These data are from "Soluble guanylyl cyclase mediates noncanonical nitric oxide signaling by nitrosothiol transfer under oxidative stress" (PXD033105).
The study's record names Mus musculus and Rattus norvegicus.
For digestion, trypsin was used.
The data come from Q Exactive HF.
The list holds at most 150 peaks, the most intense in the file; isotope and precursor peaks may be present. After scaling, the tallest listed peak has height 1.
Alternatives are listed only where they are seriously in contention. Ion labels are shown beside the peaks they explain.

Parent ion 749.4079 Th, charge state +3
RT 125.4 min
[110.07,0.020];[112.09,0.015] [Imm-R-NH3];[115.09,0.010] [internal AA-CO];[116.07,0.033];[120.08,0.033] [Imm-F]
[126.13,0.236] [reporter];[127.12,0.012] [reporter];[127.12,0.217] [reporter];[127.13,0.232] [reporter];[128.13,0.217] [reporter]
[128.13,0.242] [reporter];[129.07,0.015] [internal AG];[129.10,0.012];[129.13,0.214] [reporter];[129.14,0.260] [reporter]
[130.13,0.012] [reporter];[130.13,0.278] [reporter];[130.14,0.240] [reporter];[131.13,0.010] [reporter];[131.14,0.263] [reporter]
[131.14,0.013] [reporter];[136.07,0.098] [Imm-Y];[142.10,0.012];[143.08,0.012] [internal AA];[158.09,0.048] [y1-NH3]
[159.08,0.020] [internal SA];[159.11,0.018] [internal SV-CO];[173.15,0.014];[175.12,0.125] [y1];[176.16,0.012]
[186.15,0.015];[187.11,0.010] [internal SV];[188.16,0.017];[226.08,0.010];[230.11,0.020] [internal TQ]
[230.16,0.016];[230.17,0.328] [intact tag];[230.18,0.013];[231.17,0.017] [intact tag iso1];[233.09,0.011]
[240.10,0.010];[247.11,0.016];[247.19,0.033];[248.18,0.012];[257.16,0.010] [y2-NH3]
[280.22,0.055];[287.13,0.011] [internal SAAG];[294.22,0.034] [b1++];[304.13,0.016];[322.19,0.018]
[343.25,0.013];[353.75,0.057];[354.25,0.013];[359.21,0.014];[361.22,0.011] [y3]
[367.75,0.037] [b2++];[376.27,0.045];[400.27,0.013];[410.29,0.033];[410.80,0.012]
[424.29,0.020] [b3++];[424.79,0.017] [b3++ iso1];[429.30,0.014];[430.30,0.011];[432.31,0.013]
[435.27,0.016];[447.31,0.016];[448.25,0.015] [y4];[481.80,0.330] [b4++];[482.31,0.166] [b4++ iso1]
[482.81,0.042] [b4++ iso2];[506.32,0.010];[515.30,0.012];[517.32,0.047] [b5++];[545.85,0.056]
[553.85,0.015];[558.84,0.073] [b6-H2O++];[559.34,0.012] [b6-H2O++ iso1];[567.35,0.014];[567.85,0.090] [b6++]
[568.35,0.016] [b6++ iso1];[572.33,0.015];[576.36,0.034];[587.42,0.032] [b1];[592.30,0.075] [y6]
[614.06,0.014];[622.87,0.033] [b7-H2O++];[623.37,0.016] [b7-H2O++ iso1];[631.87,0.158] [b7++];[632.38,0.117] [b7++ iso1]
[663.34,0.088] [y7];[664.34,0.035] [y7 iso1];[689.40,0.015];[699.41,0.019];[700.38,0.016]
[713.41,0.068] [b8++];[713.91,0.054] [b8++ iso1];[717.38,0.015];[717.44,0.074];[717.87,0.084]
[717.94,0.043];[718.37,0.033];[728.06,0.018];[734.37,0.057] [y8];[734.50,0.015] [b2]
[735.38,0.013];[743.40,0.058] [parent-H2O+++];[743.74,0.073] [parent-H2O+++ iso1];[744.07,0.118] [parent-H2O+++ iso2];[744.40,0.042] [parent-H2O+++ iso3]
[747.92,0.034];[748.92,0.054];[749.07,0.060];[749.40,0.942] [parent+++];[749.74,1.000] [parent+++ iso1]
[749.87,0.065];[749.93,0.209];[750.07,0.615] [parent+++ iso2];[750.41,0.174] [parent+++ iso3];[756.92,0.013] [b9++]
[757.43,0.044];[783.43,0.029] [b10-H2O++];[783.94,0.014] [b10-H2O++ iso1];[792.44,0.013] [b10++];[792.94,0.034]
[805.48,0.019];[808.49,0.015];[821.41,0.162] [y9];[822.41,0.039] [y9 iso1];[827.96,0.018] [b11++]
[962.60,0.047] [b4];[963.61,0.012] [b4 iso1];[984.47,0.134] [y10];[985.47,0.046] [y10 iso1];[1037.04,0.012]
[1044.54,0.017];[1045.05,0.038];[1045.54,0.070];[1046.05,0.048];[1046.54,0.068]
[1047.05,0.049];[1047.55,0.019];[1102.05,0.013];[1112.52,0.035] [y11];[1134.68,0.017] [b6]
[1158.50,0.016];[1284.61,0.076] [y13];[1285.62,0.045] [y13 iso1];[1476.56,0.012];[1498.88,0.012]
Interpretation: [TMT6plex]-K[TMT6plex]FLDATQYSAAGSSSVR
Confidence: 99%
Elemental formula: C93[13C]8H162N24[15N]2O31
Monoisotopic mass: 2245.2108 Da
Precursor mass error: -4.0 ppm
Intensity explained: 81%
Backbone bonds with an ion: 14 of 16
Measured neutral mass: 2245.202 Da